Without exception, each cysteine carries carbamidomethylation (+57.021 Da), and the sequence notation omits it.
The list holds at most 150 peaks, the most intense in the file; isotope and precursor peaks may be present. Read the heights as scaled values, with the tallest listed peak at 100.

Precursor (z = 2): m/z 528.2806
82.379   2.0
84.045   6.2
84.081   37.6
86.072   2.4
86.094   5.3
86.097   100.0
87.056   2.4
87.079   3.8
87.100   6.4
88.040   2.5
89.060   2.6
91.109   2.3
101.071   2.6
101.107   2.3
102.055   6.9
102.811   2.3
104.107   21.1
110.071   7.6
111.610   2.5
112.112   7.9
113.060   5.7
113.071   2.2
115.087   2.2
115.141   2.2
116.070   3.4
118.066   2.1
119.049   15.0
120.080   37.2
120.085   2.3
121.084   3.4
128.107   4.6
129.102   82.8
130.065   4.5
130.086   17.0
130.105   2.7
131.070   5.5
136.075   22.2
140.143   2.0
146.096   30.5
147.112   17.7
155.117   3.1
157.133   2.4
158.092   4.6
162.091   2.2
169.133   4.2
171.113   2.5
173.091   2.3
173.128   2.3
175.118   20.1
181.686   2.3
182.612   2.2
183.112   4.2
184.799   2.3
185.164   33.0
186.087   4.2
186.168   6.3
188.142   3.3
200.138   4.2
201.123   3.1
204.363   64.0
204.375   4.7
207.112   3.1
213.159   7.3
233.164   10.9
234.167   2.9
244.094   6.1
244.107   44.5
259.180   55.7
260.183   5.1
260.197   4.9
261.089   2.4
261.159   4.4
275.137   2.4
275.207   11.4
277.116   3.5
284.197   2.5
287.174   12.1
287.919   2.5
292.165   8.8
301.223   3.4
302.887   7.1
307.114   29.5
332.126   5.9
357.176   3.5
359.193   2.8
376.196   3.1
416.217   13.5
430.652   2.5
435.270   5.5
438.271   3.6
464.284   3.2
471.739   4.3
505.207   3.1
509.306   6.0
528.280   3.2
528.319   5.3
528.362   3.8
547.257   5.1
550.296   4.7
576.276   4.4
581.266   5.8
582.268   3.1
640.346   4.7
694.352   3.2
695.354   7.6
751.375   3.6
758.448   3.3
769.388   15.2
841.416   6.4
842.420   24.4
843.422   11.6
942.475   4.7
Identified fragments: none
Best candidate: no peptide assigned

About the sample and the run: Sample source (organism): Mus musculus. Recorded for this sample: treatment: anti-DBT antibody pull-down. Enzyme: trypsin. The instrument in this experiment was Q Exactive; ions were fragmented by HCD.